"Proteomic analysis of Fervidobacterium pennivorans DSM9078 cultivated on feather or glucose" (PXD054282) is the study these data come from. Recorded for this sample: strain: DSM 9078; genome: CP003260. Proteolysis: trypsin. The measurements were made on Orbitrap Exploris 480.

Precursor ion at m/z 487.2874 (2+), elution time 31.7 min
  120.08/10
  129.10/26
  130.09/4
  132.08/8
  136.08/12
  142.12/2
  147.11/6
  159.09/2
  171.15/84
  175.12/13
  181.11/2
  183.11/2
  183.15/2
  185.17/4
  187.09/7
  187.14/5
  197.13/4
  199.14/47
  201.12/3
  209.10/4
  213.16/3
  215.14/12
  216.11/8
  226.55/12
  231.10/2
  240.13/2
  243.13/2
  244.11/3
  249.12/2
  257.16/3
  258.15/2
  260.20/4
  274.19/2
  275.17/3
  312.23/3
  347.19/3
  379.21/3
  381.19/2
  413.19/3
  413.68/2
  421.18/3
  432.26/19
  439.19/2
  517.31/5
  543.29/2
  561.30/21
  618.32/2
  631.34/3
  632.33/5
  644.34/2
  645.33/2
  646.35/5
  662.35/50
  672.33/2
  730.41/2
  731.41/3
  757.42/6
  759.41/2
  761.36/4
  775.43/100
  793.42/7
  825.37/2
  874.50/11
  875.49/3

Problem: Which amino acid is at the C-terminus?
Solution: Arginine, i.e. R.

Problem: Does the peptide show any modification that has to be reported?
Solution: No modifications to list.

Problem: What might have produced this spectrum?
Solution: VVLTEGTVR
Confidence: 0.99

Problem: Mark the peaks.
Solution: 171.15 a2 | 175.12 y1 | 183.11 internal TV-H2O | 185.17 internal VL-CO | 187.14 internal LT-CO | 197.13 internal LT-H2O | 199.14 b2 | 201.12 internal TV | 213.16 internal VL | 215.14 internal LT | 231.10 internal TE | 240.13 internal GTV-H2O | 257.16 y2-NH3 | 258.15 internal GTV | 274.19 y2 | 312.23 b3 | 379.21 y7-H2O^2+ | 432.26 y4 | 543.29 y5-H2O | 561.30 y5 | 644.34 y6-H2O | 662.35 y6 | 757.42 y7-H2O | 775.43 y7 | 874.50 y8

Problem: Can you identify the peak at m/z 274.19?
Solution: m/z 274.19 = y2; the last 2 residues (VR), charge 1+.

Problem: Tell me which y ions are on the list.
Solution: y1, y2, y4, y5, y6, y7 and y8.

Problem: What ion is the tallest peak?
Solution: Peak at m/z 775.43, assigned y7: the last 7 residues (LTEGTVR), charge 1+.